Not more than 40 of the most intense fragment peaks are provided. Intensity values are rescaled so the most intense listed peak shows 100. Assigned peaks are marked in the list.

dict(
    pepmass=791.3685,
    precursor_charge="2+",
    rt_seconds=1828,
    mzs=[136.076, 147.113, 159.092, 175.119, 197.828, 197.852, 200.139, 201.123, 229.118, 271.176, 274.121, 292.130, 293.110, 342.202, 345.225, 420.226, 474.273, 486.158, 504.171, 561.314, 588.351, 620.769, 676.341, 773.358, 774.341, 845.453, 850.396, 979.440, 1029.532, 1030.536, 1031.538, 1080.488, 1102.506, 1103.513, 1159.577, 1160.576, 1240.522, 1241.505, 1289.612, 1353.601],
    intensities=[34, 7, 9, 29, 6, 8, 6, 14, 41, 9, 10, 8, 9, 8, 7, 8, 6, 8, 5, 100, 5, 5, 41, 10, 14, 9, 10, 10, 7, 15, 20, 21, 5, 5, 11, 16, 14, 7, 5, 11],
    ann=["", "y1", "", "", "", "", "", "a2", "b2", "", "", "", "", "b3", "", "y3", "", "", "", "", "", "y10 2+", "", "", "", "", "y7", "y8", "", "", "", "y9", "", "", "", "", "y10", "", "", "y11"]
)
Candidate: VELC[Carbamidomethyl]TEEETAC[Carbamidomethyl]IK
Confidence: 0.90
Not ruled out: none
Mods: carbamidomethylation on C4 and carbamidomethylation on C11 | Calculated mass: 1580.7062 Da | Error: +10.3 ppm | Bond coverage: 7 of 12 | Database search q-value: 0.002 | Taxon: Psylliodes chrysocephalus | Measured neutral mass: 1580.722 Da

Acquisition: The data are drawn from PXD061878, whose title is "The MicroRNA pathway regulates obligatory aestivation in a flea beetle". Sample organism: Psylliodes chrysocephalus. Sample details: material: whole body, adult females (pool of 4). For digestion, trypsin was used. Instrument: Q Exactive; fragmentation: HCD.